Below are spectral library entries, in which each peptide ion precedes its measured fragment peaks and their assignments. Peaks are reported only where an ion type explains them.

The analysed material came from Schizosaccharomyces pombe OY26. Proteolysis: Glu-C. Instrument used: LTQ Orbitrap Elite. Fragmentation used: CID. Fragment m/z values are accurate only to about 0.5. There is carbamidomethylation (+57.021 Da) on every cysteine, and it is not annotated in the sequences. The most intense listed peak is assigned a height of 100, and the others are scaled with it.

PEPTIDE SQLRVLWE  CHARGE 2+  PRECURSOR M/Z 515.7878
[
148.11 = 3 y1
159.05 = 4 Imm-W
216.04 = 11 b2
317.09 = 45 y2-NH3
334.16 = 51 y2
442.32 = 27 b7++
447.25 = 4 y3
485.30 = 15 b4
546.33 = 5 y4
584.35 = 16 b5
585.30 = 4 b5 isotope
680.48 = 3 b6-NH3
697.49 = 100 b6
698.50 = 34 b6 isotope
702.40 = 9 y5
815.50 = 20 y6
816.55 = 8 y6 isotope
883.54 = 38 b7
884.54 = 21 b7 isotope
]
How sure: secure

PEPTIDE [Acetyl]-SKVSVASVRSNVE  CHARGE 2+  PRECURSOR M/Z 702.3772
[
339.21 = 27 b3-H2O
357.23 = 16 b3
426.25 = 5 b4-H2O
444.28 = 6 b4
525.26 = 7 b5-H2O
543.38 = 5 b5
579.48 = 20 b11++
604.39 = 26 y5
605.24 = 6 y5 isotope
629.06 = 16 b12++ or y12-H2O++
790.41 = 63 y7
791.40 = 20 y7 isotope
861.47 = 100 y8
862.46 = 38 y8 isotope
956.57 = 8 b9
960.54 = 27 y9
961.55 = 12 y9 isotope
1029.54 = 5 y10-H2O
1047.56 = 97 y10
1048.57 = 44 y10 isotope
1146.65 = 23 y11
1147.64 = 12 y11 isotope
]
How sure: secure

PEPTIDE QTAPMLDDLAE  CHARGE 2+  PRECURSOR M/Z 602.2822
[
219.19 = 21 y2
301.15 = 6 b3
447.27 = 16 y4
512.35 = 7 b5-NH3
544.37 = 8 y5-H2O
562.27 = 36 y5
624.41 = 9 b6-H2O
642.35 = 50 b6
675.54 = 20 y6
757.40 = 24 b7
854.45 = 6 b8-H2O
872.40 = 59 b8
903.48 = 33 y8
967.53 = 12 b9-H2O
985.51 = 61 b9
1038.66 = 17 b10-H2O
1056.60 = 100 b10
]
How sure: secure